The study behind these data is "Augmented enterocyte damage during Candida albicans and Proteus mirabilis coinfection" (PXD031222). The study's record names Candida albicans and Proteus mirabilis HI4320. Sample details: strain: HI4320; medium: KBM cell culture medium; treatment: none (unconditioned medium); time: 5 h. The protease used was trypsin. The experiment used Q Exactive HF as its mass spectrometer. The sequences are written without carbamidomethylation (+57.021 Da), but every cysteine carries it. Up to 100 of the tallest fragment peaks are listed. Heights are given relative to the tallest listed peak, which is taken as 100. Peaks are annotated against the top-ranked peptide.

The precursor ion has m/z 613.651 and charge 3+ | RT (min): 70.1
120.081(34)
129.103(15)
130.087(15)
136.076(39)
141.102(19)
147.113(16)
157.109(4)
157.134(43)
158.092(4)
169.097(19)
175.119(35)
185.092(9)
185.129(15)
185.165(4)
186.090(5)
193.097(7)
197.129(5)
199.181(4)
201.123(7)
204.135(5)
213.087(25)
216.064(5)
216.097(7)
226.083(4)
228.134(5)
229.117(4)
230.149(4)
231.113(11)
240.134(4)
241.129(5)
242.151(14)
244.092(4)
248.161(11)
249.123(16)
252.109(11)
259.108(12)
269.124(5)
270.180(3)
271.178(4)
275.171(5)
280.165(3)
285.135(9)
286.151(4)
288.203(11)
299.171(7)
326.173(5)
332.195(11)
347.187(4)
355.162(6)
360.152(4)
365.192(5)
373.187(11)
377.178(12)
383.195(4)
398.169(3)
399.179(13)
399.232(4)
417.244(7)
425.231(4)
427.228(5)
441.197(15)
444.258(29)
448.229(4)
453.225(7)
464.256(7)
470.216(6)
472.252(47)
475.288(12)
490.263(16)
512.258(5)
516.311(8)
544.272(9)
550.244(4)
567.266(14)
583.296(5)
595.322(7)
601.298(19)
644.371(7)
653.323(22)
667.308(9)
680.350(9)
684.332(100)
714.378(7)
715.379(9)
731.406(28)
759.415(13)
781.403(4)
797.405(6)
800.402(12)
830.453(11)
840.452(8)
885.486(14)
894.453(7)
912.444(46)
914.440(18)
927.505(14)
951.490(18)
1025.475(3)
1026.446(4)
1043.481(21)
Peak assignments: y1 at 147.113; y2 at 248.161; y4 at 475.288; y6 at 759.415; y7 at 830.453; y8 at 927.505; y8 2+ at 464.256; b2 at 286.151; b3 at 373.187; b4 at 472.252; b6 at 684.332; b8 at 912.444; y1-H2O at 129.103; y1-NH3 at 130.087; y2-H2O at 230.149; y5-NH3 at 595.322; b2-NH3 at 269.124; b6-NH3 at 667.308; a4 at 444.258; int(PDL) at 326.173; int(HNL) at 365.192; int(FHN) at 399.179; int(PDLD) at 441.197; int(PAFH) at 453.225; int(AFHN) at 470.216; int(PAFHN) at 567.266; int(PAFHNL) at 680.350; imm F at 120.081
Call: RESVPDLDPAFHNLTK
Confidence: very high, 99%
Not ruled out: -
Calculated monoisotopic mass: 1837.9323 Da
Organism: Proteus mirabilis
Stretches of unproven order: R1-E2, P5-D6, L7-D8, F11-H12, N13-L14